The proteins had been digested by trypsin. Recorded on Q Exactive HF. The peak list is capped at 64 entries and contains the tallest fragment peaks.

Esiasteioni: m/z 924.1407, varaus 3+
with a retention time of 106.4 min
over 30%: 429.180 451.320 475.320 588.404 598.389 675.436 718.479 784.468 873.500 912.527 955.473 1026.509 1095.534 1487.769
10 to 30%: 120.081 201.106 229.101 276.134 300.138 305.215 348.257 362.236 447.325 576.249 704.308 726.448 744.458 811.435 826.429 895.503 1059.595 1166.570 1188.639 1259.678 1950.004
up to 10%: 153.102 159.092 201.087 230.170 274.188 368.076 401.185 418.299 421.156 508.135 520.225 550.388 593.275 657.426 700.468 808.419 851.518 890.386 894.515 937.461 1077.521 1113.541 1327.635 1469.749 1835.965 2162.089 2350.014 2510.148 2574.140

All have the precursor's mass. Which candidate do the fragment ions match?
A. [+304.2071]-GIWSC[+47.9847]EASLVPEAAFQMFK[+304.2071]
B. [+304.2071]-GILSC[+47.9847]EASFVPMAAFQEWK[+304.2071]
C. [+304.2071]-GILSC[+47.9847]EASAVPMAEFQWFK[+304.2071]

(C)
The counts of b and y ions that match are 4 for A, 10 for B and 16 for C.

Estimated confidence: 0.90
Matched peaks:
mz,ion
475.320,b2
588.404,b3
598.389,y2
784.468,y3
451.320,y1
675.436,b4
955.473,b6
1487.769,y9
429.180,PMAE internal
1095.534,b8-18
1026.509,b7
912.527,y4
300.138,PMA internal
120.081,immonium F
1059.595,y5
229.101,PM internal
704.308,PMAEFQ internal
362.236,b1
201.106,PM-28 internal
895.503,y4-17
826.429,b5
1166.570,b9-18
576.249,PMAEF internal
1188.639,y6
447.325,a2
305.215,whole tag
1259.678,y7
276.134,FQ internal
808.419,b5-18
368.076,SC[+47.9847]E internal
894.515,y4-18
937.461,b6-18
1113.541,b8
657.426,b4-18
1469.749,y9-18
159.092,immonium W
201.087,EA internal